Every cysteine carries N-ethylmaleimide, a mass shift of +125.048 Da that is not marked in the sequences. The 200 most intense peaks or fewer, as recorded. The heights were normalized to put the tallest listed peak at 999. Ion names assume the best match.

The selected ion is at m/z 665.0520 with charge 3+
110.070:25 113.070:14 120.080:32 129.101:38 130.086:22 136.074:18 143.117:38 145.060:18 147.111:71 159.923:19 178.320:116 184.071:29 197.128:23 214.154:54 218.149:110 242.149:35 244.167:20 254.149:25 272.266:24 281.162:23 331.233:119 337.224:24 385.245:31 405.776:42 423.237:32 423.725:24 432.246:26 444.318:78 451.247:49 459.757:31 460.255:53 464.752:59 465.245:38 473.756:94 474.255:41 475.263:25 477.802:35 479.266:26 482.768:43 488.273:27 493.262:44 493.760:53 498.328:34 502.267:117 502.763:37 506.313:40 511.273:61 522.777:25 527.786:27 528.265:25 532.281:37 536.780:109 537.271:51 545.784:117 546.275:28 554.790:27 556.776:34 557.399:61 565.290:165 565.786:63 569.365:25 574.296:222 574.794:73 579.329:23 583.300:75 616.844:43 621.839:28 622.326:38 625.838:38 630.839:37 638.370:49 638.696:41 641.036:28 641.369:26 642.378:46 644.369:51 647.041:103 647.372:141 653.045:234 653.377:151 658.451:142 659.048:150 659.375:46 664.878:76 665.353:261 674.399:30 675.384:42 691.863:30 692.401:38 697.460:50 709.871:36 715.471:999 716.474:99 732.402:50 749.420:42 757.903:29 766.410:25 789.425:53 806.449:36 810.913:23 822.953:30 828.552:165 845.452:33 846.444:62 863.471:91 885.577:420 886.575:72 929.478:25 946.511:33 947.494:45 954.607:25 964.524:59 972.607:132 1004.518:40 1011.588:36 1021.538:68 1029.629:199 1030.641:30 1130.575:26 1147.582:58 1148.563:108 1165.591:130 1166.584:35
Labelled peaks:
147.11: y(1) +K
218.15: y(2) +A
331.23: y(3) +L
444.32: y(4) +L
557.40: y(5) +L
658.45: y(6) +T
715.47: y(7) +G
828.55: y(8) +L
885.58: y(9) +G
972.61: y(10) +S
1029.63: y(11) +G
242.15: b(2) +QL
579.33: b(5) +IHS
692.40: b(6) +L
749.42: b(7) +G
806.45: b(8) +G
863.47: b(9) +G
964.52: b(10) +T
482.77: b(10) 2+
1021.54: b(11) +G
511.27: b(11) 2+
554.79: b(12) 2+ +S
1165.59: b(13) +G
583.30: b(13) 2+
129.10: y(1)-H2O
130.09: y(1)-NH3
697.46: y(7)-H2O
405.78: y(8)-H2O 2+
954.61: y(10)-H2O
477.80: y(10)-H2O 2+
506.31: y(11)-H2O 2+
337.22: b(3)-H2O
281.16: b(5)-H2O 2+
674.40: b(6)-H2O
675.38: b(6)-NH3
732.40: b(7)-NH3
789.43: b(8)-NH3
845.45: b(9)-H2O
846.44: b(9)-NH3
423.24: b(9)-H2O 2+
423.73: b(9)-NH3 2+
946.51: b(10)-H2O
947.49: b(10)-NH3
473.76: b(10)-H2O 2+
1004.52: b(11)-NH3
502.27: b(11)-H2O 2+
545.78: b(12)-H2O 2+
546.28: b(12)-NH3 2+
1147.58: b(13)-H2O
1148.56: b(13)-NH3
574.30: b(13)-H2O 2+
630.84: b(14)-H2O 2+
709.87: b(16)-H2O 2+
766.41: b(17)-H2O 2+
822.95: b(18)-H2O 2+
214.15: a(2)
659.05: precursor-H2O 3+
145.06: internal GS
385.25: internal LGTL
110.07: immonium H
474.26: b(10)-H2O 2+ isotope
574.79: b(13)-H2O 2+ isotope
716.47: y(7) isotope
886.58: y(9) isotope
1030.64: y(11) isotope
1166.58: b(13) isotope
Best hit: QLIHSLGGGTGSGLGTLLLAK (0.99)
Mods: none | Formula: C88H153N25O27 | Mass error: -1.3 ppm | Share of listed intensity explained: 65% | Bond coverage: 17 of 20 | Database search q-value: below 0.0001 | Measured neutral mass: 1992.134 Da | Specificity: one end was not made by the enzyme | Order taken from the database: Q1-L2, I3-S5

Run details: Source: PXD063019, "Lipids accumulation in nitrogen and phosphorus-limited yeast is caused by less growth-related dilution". The study's record names Yarrowia lipolytica and Rhodotorula toruloides. The sample: strain: IFO0880; material: cells; method: label-free data-dependent acquisition, Orbitrap Fusion Lumos. Digestion enzyme: trypsin. Fragmented using HCD.